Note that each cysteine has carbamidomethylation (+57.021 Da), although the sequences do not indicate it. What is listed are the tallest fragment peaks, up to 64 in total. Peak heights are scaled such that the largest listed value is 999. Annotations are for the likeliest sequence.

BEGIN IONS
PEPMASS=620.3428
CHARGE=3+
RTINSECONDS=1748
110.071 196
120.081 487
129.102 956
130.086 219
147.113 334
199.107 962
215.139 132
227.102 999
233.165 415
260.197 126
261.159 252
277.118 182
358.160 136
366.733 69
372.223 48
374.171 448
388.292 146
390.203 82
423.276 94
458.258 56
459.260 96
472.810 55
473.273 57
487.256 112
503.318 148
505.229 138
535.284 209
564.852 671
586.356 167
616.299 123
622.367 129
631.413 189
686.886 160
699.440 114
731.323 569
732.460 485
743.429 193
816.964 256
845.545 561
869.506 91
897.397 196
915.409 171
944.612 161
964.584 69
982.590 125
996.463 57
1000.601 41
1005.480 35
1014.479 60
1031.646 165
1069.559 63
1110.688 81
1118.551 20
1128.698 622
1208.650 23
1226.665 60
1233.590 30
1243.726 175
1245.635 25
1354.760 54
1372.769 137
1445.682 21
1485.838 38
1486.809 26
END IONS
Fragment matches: 147.113 is y(1), 260.197 is y(2), 388.292 is y(3), 503.318 is y(4), 631.413 is y(5), 732.460 is y(6), 366.733 is y(6)++, 845.545 is y(7), 423.276 is y(7)++, 944.612 is y(8), 472.810 is y(8)++, 1031.646 is y(9), 1128.698 is y(10), 564.852 is y(10)++, 1243.726 is y(11), 622.367 is y(11)++, 1372.769 is y(12), 686.886 is y(12)++, 1485.838 is y(13), 743.429 is y(13)++, 816.964 is y(14)++, 227.102 is b(2), 374.171 is b(3), 487.256 is b(4), 616.299 is b(5), 731.323 is b(6), 915.409 is b(8), 1014.479 is b(9), 129.102 is y(1)-H2O, 130.086 is y(1)-NH3, 1110.688 is y(10)-H2O, 1354.760 is y(12)-H2O, 897.397 is b(8)-H2O, 996.463 is b(9)-H2O, 199.107 is a(2), 459.260 is a(4), 215.139 is int LT, 233.165 is int FL-CO, 261.159 is int FL, 277.118 is int EF, 358.160 is int LED, 372.223 is int KDK, 390.203 is int EFL, 458.258 is int LTKD, 473.273 is int TKDK, 505.229 is int FLED, 120.081 is imm F
Candidate: PEFLEDPSVLTKDKLK (99%)
PTMs: none
Elemental formula: C85H139N19O27
Theoretical neutral mass: 1858.0088 Da
Intensity explained: 90%
Backbone bonds with an ion: 14 of 15
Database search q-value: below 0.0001
Protein match: Lamina-associated polypeptide 2, isoform alpha (TMPO, P42166)
Protein positions: 2-17
Neutral mass: 1858.007 Da

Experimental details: The specimen is from Homo sapiens. Protease used: trypsin. Note that fragmentation was by HCD.